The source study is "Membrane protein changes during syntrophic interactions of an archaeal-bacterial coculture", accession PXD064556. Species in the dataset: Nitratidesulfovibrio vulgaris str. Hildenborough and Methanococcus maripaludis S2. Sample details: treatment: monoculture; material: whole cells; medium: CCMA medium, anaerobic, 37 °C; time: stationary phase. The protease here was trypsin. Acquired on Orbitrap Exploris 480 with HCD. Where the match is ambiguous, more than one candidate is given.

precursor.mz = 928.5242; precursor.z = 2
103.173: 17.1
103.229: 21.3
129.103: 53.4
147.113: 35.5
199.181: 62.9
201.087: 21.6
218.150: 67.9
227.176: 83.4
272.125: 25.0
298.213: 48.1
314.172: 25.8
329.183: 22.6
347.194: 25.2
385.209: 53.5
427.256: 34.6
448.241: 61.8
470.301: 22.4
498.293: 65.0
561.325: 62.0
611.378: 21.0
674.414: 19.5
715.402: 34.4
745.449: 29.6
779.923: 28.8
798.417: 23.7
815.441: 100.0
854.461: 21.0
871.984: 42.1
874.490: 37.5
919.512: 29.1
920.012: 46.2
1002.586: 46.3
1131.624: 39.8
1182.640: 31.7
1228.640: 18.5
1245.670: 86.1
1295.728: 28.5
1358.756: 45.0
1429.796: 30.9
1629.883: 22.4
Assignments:
y15++	815.441
y11	1245.670
b2	227.176
y2	218.150
b5	498.293
a2	199.181
y5	561.325
y4	448.241
LAEA internal	385.209
y1-H2O	129.103
b3	298.213
y9	1002.586
precursor-NH3++	920.012
y12	1358.756
y16++	871.984
y10	1131.624
y8	874.490
y1	147.113
b4	427.256
y13++	715.402
b11	1182.640
y13	1429.796
y7	745.449
precursor-H2O++	919.512
y14++	779.923
b12	1295.728
LAE internal	314.172
y3	347.194
AEA internal	272.125
y3-H2O	329.183
y15	1629.883
a5	470.301
AE internal	201.087
b8	854.461
b6	611.378
y6	674.414
y11-NH3	1228.640
Peptide candidates:
1) ILAEALNEKEAILTEAK, 0.99
Modifications: none
Molecular formula: C82H142N20O28
Matched intensity: 96%
Bonds covered: 16 of 16
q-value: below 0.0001
Source protein: A-type ATP synthase subunit E (atpE, Q6LYF0)
Protein positions: 21-37
Protein's organism: Methanococcus maripaludis
Measured neutral mass: 1855.034 Da
Residues whose order the peaks leave open: none